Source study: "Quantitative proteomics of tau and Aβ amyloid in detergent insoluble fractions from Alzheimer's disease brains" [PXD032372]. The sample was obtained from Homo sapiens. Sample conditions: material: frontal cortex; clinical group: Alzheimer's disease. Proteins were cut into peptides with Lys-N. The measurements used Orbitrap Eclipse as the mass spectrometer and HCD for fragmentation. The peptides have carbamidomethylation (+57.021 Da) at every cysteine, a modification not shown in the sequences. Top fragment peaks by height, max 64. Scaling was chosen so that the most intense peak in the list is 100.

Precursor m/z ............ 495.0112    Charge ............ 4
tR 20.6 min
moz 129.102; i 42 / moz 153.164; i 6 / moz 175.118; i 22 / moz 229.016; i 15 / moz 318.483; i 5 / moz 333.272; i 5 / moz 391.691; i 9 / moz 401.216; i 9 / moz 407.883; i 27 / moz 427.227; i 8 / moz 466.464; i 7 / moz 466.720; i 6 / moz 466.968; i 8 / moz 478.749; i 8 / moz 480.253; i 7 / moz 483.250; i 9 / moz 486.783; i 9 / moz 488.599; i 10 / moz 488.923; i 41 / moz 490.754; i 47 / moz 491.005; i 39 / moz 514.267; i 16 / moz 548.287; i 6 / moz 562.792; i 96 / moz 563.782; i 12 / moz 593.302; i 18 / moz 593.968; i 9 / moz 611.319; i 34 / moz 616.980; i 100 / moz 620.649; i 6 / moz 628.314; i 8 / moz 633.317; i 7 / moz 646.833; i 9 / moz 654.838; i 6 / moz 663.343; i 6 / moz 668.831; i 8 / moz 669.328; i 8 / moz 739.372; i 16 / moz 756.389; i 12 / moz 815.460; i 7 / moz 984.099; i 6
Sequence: KAERAEAPPAGAERAAPER
P(correct): 0.99
Mods: none | Elemental formula: C82H137N29O28 | Calculated monoisotopic mass: 1976.0188 Da | Precursor error: -1.6 ppm | Cleavages seen: 9 of 18 | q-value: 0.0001 | Protein: CRACD-like protein (CRACDL, Q6NV74) | Protein's organism: Homo sapiens
Ions assigned: 175.12: y1, 401.22: y3, 407.88: y12+++, 427.23: b8++, 478.75: y9++, 490.75: p-NH3++++, 491.01: p-NH3++++ M+1, 514.27: y10++, 562.79: y11++, 593.30: y17+++, 611.32: y12++, 616.98: y18+++, 646.83: y13++, 739.37: b7-NH3, 756.39: b7